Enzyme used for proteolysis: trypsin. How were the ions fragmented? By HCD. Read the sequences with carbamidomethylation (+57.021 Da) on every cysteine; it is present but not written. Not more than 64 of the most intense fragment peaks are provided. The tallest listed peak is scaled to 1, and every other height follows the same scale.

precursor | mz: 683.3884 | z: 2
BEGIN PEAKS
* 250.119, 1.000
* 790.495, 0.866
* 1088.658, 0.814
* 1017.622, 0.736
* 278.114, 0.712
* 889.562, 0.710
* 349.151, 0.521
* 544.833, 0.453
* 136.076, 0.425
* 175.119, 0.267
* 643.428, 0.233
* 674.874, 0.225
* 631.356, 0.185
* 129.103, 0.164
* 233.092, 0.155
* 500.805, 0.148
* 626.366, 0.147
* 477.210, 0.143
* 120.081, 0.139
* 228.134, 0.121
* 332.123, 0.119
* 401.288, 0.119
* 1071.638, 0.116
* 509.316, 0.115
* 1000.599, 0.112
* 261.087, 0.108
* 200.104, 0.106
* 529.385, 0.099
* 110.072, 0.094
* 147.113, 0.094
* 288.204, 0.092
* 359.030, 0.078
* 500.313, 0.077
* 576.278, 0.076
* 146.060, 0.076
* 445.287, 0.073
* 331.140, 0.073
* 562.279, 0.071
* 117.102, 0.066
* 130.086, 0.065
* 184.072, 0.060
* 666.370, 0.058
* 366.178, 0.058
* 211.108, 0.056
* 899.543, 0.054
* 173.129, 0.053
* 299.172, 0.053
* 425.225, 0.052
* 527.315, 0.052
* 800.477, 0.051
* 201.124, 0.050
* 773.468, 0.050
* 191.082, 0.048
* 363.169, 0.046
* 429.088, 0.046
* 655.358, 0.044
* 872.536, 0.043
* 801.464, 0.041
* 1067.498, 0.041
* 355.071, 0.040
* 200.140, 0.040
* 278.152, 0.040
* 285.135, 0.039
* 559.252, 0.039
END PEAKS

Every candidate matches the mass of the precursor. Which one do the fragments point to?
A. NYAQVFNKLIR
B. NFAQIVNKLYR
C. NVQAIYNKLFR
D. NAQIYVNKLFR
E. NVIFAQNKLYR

Selected: A, NYAQVFNKLIR.

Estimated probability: 99%
Labelled peaks: 120.081 -> immonium F, 136.076 -> immonium Y, 175.119 -> y(1)+, 200.104 -> int AQ, 200.140 -> int QV-CO, 228.134 -> int QV, 250.119 -> a(2)+, 261.087 -> b(2)-NH3+, 278.114 -> b(2)+, 288.204 -> y(2)+, 299.172 -> int AQV, 331.140 -> b(3)-H2O+, 332.123 -> b(3)-NH3+, 349.151 -> b(3)+, 363.169 -> int YAQ, 401.288 -> y(3)+, 445.287 -> y(7)++, 477.210 -> b(4)+, 500.805 -> y(8)-NH3++, 509.316 -> y(8)++, 529.385 -> y(4)+, 544.833 -> y(9)++, 559.252 -> b(5)-NH3+, 576.278 -> b(5)+, 626.366 -> y(10)++, 643.428 -> y(5)+, 674.874 -> precursor-NH3++, 773.468 -> y(6)-NH3+, 790.495 -> y(6)+, 872.536 -> y(7)-NH3+, 889.562 -> y(7)+, 1000.599 -> y(8)-NH3+, 1017.622 -> y(8)+, 1071.638 -> y(9)-NH3+, 1088.658 -> y(9)+